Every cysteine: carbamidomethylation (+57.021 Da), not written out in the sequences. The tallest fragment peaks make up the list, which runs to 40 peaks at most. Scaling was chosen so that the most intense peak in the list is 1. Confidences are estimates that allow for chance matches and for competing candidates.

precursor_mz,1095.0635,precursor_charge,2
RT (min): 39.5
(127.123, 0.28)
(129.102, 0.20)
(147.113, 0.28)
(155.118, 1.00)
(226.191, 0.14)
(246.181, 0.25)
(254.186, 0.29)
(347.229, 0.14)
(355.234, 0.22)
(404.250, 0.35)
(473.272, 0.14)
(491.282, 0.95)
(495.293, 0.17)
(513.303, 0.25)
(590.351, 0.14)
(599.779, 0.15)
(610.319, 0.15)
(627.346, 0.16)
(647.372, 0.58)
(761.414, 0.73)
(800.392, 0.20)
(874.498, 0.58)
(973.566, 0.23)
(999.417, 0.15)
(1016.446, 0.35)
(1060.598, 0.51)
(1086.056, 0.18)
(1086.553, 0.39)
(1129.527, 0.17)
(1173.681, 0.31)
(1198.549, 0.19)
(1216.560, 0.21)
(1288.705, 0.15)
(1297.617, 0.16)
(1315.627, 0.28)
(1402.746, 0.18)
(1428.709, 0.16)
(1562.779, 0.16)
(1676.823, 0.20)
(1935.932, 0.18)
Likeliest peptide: (+26)-KVTSANCNDLSVINGVSGTVK, probability 90%
Modifications: an acetaldehyde adduct on the N-terminus | Calculated mass: 2188.1158 Da | Error: -1.5 ppm | Share of listed intensity explained: 100% | Bond coverage: 19 of 20 | Measured neutral mass: 2188.112 Da
Fragment ions: 127.123: a1, 129.102: y1-18, 147.113: y1, 155.118: b1, 226.191: a2, 246.181: y2, 254.186: b2, 347.229: y3, 355.234: b3, 404.250: y4, 473.272: y5-18, 491.282: y5, 495.293: b5-18, 513.303: b5, 590.351: y6, 599.779: b11-18^2, 610.319: b6-17, 627.346: b6, 647.372: y7, 761.414: y8, 800.392: b15^2, 874.498: y9, 973.566: y10, 999.417: b9-17, 1016.446: b9, 1060.598: y11, 1086.056: precursor-18^2, 1086.553: precursor-17^2, 1129.527: b10, 1173.681: y12, 1198.549: b11-18, 1216.560: b11, 1288.705: y13, 1297.617: b12-18, 1315.627: b12, 1402.746: y14, 1428.709: b13, 1562.779: y15, 1676.823: y16, 1935.932: y19

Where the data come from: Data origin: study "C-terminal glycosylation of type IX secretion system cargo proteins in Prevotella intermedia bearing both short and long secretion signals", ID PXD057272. Sample organism: Prevotella intermedia ATCC 25611 = DSM 20706. Recorded for this sample: strain: ATCC 25611; medium: brain-heart infusion and tryptic soy broth with hemin, vitamin K and cysteine; time: 24 h growth. Proteolytic enzyme: trypsin. The spectra were recorded on Orbitrap Fusion Lumos.